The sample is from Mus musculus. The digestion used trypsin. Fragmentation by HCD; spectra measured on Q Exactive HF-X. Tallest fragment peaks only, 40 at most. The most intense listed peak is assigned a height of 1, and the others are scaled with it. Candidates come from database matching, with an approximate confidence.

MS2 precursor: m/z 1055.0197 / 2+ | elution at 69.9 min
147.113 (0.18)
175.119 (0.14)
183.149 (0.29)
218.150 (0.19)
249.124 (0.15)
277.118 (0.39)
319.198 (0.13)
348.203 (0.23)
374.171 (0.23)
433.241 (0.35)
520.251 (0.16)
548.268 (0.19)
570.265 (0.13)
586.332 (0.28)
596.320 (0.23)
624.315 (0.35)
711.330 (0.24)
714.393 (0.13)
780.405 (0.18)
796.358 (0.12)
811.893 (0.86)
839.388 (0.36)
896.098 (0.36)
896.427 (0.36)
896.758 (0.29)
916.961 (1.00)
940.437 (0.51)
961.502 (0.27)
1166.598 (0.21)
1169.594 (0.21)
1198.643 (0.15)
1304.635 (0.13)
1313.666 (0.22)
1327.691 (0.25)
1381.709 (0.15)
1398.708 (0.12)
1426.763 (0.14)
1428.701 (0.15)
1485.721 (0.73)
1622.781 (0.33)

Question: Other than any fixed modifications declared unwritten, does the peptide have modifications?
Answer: No, none to report.

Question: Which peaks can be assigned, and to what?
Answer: y1+ (147.113), y2+ (218.150), y3+ (319.198), y4+ (433.241), y5+ (548.268), y6+ (711.330), y8+ (839.388), y9+ (940.437), y11+ (1166.598), y12+ (1313.666), y13+ (1428.701), y14+ (1485.721), y15+ (1622.781), y15++ (811.893), y17++ (916.961), b2+ (277.118), b3+ (374.171), b5+ (624.315), b7+ (796.358), b10+ (1169.594), b13+ (1398.708), a2+ (249.124), a5+ (596.320), int(PIH) (348.203), int(PIHGD) (520.251)

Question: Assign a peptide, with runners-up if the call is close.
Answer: FEPIHGDFLLTGAYDNTAK
Estimated confidence: 99%

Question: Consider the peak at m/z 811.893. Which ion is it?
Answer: The peak at m/z 811.893 is y15++: the last 15 residues (HGDFLLTGAYDNTAK), charge 2+.

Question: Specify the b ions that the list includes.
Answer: b2, b3, b5, b7, b10 and b13.